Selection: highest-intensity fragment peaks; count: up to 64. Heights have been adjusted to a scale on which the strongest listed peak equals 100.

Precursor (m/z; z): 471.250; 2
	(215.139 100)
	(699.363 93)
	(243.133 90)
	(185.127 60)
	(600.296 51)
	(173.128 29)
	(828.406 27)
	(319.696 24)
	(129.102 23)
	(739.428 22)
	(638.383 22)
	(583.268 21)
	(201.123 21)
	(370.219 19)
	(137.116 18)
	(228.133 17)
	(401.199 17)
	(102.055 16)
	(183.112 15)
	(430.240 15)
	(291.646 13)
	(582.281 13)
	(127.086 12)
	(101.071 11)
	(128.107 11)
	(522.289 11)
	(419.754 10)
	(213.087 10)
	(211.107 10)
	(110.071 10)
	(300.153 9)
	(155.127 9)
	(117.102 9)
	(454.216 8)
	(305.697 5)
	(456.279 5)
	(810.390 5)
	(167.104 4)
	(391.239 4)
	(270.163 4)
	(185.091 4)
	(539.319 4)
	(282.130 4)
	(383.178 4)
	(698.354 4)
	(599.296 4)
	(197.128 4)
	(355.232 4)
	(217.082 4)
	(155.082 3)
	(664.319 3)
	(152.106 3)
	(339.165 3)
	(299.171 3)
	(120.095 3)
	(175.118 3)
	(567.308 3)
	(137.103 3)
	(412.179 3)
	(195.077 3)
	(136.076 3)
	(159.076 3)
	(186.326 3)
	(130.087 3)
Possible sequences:
1) LEVQATDR[+10.0083] | secure, 99%
Mods: a heavy SILAC label on R8; Molecular formula: C32[13C]6H66N8[15N]4O15; Matched intensity: 58%; Bonds covered: 6 of 7; Protein: DNA topoisomerase 1 (TOP1, P11387); Protein positions: 701-708; Species: Homo sapiens; Observed mass: 940.485 Da
Fragment ions:
	(215.139 100) a2+
	(699.363 93) y6+
	(243.133 90) b2+
	(185.127 60) y1+
	(600.296 51) y5+
	(173.128 29) ?
	(828.406 27) y7+
	(319.696 24) ?
	(129.102 23) ?
	(739.428 22) ?
	(638.383 22) ?
	(583.268 21) y5-NH3+
	(201.123 21) ?
	(370.219 19) ?
	(137.116 18) ?
	(228.133 17) internal VQ
	(401.199 17) y3+
	(102.055 16) Imm-E
	(183.112 15) ?
	(430.240 15) ?
	(291.646 13) y5-H2O++
	(582.281 13) y5-H2O+
	(127.086 12) ?
	(101.071 11) Imm-Q
	(128.107 11) ?
	(522.289 11) ?
	(419.754 10) ?
	(213.087 10) ?
	(211.107 10) ?
	(110.071 10) ?
	(300.153 9) y2+
	(155.127 9) ?
	(117.102 9) ?
	(454.216 8) ?
	(305.697 5) ?
	(456.279 5) ?
	(810.390 5) y7-H2O+
	(167.104 4) ?
	(391.239 4) ?
	(270.163 4) ?
	(185.091 4) ?
	(539.319 4) ?
	(282.130 4) ?
	(383.178 4) ?
	(698.354 4) ?
	(599.296 4) ?
	(197.128 4) ?
	(355.232 4) ?
	(217.082 4) internal TD
	(155.082 3) ?
	(664.319 3) ?
	(152.106 3) ?
	(339.165 3) ?
	(299.171 3) internal VQA
	(120.095 3) ?
	(175.118 3) ?
	(567.308 3) ?
	(137.103 3) ?
	(412.179 3) ?
	(195.077 3) ?
	(136.076 3) ?
	(159.076 3) ?
	(186.326 3) ?
	(130.087 3) ?

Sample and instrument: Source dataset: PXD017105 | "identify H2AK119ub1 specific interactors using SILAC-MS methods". The sample under study is from Homo sapiens. Conditions of this sample: strain: HEK293T; material: nuclear extract pull-down; extract: mononucleosome pull-down, in-gel digest; bait: H2AK119ub1 mononucleosome and unmodified H2A mononucleosome mixed. The sample was digested using trypsin. MS/MS on Q Exactive, fragmentation by HCD.